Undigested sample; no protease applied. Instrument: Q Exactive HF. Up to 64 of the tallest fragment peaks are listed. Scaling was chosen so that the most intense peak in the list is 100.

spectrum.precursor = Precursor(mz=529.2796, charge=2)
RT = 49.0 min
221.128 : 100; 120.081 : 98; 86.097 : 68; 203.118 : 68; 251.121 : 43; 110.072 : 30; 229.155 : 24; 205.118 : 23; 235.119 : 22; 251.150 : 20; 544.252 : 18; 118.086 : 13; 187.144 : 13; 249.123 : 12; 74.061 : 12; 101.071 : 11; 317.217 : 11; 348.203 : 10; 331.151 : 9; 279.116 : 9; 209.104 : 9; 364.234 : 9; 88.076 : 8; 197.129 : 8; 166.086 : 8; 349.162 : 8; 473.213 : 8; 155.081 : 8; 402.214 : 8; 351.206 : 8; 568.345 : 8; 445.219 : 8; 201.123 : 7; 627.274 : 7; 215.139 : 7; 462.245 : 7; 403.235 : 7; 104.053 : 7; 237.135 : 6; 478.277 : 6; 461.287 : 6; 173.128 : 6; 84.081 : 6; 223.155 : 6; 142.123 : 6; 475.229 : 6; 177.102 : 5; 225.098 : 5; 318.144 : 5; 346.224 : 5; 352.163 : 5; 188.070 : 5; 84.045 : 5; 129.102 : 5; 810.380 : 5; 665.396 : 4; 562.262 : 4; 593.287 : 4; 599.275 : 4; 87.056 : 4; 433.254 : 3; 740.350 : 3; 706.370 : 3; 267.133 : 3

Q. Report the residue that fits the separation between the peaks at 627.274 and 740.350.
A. It works out to 113.076, which fits leucine or isoleucine (L/I) (residue mass 113.084).

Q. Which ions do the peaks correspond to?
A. 86.10 = immonium L/I | 87.06 = immonium N | 104.05 = immonium M | 110.07 = immonium H | 118.09 = y1 | 120.08 = immonium F | 205.12 = y2 | 251.12 = a2 | 279.12 = b2 | 348.20 = internal-PHL | 349.16 = internal-NPH | 364.23 = internal-HLI | 461.29 = internal-PHLI | 462.25 = internal-NPHL | 568.35 = y5 | 599.28 = a5 | 627.27 = b5 | 665.40 = y6 | 740.35 = b6

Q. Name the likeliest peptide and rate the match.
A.
  FMNPHLISV [99%]

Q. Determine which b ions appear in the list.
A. b2, b5 and b6.